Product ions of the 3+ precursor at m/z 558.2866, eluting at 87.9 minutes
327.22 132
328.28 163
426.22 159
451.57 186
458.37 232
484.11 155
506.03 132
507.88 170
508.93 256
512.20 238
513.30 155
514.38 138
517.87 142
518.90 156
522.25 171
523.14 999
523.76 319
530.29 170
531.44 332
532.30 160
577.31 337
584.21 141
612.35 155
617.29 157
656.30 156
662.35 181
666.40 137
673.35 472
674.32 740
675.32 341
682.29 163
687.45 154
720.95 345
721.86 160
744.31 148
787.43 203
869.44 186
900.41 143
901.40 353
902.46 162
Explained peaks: no assignments
Proposed sequence: no reliable match
Precursor neutral mass: 1671.838 Da

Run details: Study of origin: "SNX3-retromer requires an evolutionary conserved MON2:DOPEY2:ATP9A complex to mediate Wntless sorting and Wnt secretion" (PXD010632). The sample is from Homo sapiens. Recorded for this sample: strain: RPE-1; material: cell lysate; extract: GFP nanotrap immunoprecipitation; silac channels: GFP (light), GFP-SNX3 (medium), GFP-SNX12 (heavy). The proteins were cleaved with trypsin. Data were collected with CID fragmentation on LTQ Orbitrap Velos. MS2 resolution: low (0.5 m/z tolerance).